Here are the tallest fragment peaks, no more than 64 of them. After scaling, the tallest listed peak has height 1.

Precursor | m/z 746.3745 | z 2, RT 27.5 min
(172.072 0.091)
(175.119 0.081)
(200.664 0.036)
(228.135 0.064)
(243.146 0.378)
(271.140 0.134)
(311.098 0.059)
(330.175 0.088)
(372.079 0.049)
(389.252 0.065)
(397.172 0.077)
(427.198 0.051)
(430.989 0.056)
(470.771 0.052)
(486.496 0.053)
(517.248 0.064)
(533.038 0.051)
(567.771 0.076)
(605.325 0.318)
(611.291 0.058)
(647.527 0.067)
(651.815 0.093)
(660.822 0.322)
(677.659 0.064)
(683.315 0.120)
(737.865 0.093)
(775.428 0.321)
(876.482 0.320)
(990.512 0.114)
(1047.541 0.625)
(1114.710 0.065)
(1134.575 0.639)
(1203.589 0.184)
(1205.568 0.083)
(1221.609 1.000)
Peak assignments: {"y1": 175.119, "y3": 389.252, "y5": 605.325, "y7": 775.428, "y8": 876.482, "y9": 990.512, "y10": 1047.541, "y11": 1134.575, "y12": 1221.609, "b3": 172.072, "b4": 271.140, "y12-H2O": 1203.589, "b6-H2O": 427.198, "a4": 243.146, "p-NH3^2": 737.865}
Ranked matches:
1) GGGVSSGNTGLSETLR: near certain
Molecular formula: C59H102N20O25
Theoretical neutral mass: 1490.7325 Da
Share of listed intensity explained: 73%
Measured neutral mass: 1490.734 Da

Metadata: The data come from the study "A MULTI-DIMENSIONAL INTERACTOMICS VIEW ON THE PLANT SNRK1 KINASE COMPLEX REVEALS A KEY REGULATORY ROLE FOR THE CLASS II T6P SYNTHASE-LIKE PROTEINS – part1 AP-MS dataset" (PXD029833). The origin of the sample is Arabidopsis thaliana. Protease used: trypsin.